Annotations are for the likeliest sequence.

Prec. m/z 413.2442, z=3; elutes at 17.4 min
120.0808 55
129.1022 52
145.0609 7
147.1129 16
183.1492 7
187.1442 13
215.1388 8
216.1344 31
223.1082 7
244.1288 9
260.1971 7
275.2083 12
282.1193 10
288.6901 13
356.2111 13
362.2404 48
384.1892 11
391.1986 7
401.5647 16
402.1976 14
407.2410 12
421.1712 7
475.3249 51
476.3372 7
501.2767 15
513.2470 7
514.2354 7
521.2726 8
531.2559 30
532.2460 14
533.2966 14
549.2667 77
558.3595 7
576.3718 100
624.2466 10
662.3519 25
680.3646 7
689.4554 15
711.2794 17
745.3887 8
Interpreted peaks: 147.1129 [y1] | 275.2083 [y2] | 362.2404 [y3] | 475.3249 [y4] | 576.3718 [y5] | 288.6901 [y5(2+)] | 689.4554 [y6] | 244.1288 [b2] | 402.1976 [b4] | 549.2667 [b5] | 662.3519 [b6] | 129.1022 [y1-H2O] | 558.3595 [y5-H2O] | 384.1892 [b4-H2O] | 531.2559 [b5-H2O] | 532.2460 [b5-NH3] | 745.3887 [b7-H2O] | 216.1344 [a2] | 521.2726 [a5] | 407.2410 [parent-H2O(3+)] | 187.1442 [internal-LT-CO] | 215.1388 [internal-LT] | 421.1712 [internal-DGTF] | 120.0808 [imm F]
Ranking:
#1 KDGTFLTLSKK (99%)
Modified residues: none
Elemental formula: C56H96N14O17
Calculated monoisotopic mass: 1236.7078 Da
Mass error: +2.4 ppm
Explained intensity: 80%
Bonds covered: 8 of 10
Neutral mass: 1236.711 Da
Order not fixed by the main ion series: K1-D2, G3-T4

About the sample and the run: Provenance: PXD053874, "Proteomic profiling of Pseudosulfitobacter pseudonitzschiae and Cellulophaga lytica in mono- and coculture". Species in the dataset: Cellulophaga lytica and Pseudosulfitobacter pseudonitzschiae. Recorded for this sample: material: cells from agar colonies; medium: RMAR agar (1.2% agar). For digestion, trypsin was used. The mass spectrometer used was Orbitrap Exploris 480, with HCD as the fragmentation method.